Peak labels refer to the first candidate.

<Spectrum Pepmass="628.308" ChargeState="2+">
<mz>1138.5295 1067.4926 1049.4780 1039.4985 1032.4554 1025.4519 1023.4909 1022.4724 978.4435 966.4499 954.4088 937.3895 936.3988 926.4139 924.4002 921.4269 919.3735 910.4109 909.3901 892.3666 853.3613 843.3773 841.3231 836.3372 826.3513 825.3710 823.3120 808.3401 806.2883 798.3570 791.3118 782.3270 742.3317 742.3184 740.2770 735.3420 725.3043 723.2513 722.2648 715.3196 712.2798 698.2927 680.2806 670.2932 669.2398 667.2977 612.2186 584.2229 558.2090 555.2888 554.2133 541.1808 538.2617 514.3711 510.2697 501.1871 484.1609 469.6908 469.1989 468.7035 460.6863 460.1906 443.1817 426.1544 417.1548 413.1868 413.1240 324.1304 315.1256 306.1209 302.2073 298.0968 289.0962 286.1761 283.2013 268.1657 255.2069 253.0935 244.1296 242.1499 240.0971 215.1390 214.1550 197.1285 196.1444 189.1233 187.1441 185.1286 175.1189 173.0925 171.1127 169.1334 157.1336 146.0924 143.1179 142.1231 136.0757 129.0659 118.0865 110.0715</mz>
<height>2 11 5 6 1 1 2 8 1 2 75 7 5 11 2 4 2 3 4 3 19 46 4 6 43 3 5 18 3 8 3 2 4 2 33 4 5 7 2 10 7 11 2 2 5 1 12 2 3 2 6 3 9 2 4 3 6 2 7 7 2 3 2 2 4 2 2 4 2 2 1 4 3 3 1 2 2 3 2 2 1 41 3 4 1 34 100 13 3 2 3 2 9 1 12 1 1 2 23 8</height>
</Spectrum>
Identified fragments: 118.0865 is y1 +V, 189.1233 is y2 +A, 302.2073 is y3 +L, 215.1390 is b2 +TL, 286.1761 is b3 +A, 538.2617 is b5 +DH, 698.2927 is b6 +C(+57.02), 826.3513 is b7 +Q, 954.4088 is b8 +Q, 1067.4926 is b9 +L, 1138.5295 is b10 +A, 171.1127 is y2-18, 197.1285 is b2-18, 268.1657 is b3-18, 680.2806 is b6-18, 808.3401 is b7-18, 936.3988 is b8-18, 937.3895 is b8-17, 468.7035 is b8-18^2, 469.1989 is b8-17^2, 1049.4780 is b9-18, 187.1441 is a2, 510.2697 is a5, 670.2932 is a6, 798.3570 is a7, 926.4139 is a8, 1039.4985 is a9, 157.1336 is LA-28 internal, 185.1286 is LA internal, 214.1550 is QL-28 internal, 242.1499 is QL internal, 253.0935 is DH internal, 289.0962 is C(+57.02)Q internal, 298.0968 is HC(+57.02) internal, 324.1304 is ADH internal, 413.1240 is DHC(+57.02) internal, 417.1548 is C(+57.02)QQ internal, 426.1544 is HC(+57.02)Q internal, 484.1609 is ADHC(+57.02) internal, 541.1808 is DHC(+57.02)Q internal, 554.2133 is HC(+57.02)QQ internal, 110.0715 is imm. H
Candidate sequences: {"TLADHC(+57.02)QQLAV": 0.99}
Elemental formula: C52H86N16O18S | Cleavages seen: 8 of 10 | Precursor neutral mass: 1254.601 Da | Residues whose order the peaks leave open: T1-L2, D4-H5

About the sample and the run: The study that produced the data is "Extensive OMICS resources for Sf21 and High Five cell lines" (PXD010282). The study covers Spodoptera frugiperda and Trichoplusia ni. Sample conditions: strain: Sf21; material: cells; extract: tryptic peptides, high pH reversed-phase prefractionated; method: MaxQuant Andromeda peak list, HCD FTMS. The protein sample was treated with trypsin for digestion. Multiply charged fragments may be listed at their singly charged m/z, since the data were charge-deconvoluted.